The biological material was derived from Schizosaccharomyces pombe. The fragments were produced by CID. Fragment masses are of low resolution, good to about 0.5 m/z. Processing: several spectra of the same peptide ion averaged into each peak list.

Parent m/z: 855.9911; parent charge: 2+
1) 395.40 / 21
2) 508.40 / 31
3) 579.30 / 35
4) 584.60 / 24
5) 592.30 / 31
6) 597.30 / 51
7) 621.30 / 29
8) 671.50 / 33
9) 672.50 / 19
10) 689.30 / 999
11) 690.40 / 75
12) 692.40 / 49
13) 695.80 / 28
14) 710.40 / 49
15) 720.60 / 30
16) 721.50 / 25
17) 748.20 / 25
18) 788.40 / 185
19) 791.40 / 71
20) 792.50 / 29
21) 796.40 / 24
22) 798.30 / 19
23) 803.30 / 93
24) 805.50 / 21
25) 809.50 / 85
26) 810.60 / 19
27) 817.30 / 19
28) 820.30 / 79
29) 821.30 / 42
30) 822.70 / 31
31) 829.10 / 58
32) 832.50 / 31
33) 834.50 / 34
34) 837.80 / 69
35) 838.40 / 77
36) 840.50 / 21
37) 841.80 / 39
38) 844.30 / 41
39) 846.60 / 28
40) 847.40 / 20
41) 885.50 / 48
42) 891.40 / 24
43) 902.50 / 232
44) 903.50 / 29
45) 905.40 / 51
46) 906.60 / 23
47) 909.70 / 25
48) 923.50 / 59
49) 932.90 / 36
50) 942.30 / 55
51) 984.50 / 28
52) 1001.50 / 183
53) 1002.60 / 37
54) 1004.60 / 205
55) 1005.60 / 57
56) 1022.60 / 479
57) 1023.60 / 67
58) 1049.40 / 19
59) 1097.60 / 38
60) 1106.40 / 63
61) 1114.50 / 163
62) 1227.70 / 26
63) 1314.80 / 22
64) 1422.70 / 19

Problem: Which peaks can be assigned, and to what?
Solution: y5 (592.30); y6 +P (689.30); y7 +V (788.40); y8 +N (902.50); y9 +V (1001.50); y10 +I (1114.50); y11 +I (1227.70); y12 +S (1314.80); b6 (597.30); b7 +I (710.40); b8 +V (809.50); b9 +N (923.50); b10 +V (1022.60); b14 (1422.70); y9-NH3 (984.50); y10-NH3 (1097.60); b6-H2O (579.30); b7-H2O (692.40); b8-H2O (791.40); b10-H2O (1004.60); y6 isotope (690.40); b8-H2O isotope (792.50); b8 isotope (810.60); y8 isotope (903.50); y9 isotope (1002.60); b10 isotope (1023.60)

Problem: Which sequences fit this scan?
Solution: LVLASIIVNVPSSENR
Posterior probability: 0.99